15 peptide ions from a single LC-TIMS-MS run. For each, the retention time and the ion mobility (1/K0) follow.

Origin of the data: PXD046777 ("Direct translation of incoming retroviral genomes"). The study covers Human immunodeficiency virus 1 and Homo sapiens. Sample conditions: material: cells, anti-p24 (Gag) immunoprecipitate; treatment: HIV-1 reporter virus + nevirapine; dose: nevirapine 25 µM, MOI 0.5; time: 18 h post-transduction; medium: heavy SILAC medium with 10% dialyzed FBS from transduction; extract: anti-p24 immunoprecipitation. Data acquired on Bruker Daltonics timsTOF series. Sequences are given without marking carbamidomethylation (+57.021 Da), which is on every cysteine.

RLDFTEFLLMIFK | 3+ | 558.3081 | 41.8 min | 0.873
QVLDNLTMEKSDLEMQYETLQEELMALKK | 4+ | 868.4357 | 37.8 min | 1.064
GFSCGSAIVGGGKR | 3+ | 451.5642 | 9.6 min | 0.788
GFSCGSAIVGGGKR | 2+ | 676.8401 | 9.6 min | 1.011
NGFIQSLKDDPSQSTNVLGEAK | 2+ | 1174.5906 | 23.5 min | 1.289
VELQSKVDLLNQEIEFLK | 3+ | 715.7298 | 33.1 min | 0.945
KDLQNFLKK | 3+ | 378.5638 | 9.8 min | 0.707
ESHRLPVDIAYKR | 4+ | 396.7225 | 11.0 min | 0.743
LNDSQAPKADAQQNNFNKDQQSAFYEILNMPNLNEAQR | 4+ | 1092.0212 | 31.5 min | 0.984
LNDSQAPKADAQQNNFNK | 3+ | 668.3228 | 6.5 min | 0.838
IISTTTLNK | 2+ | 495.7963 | 10.2 min | 0.831
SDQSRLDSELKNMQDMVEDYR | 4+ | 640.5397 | 30.3 min | 0.886
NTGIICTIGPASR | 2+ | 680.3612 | 18.2 min | 0.981
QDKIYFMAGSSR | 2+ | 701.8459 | 14.6 min | 1.000
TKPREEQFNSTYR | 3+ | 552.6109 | 5.2 min | 0.797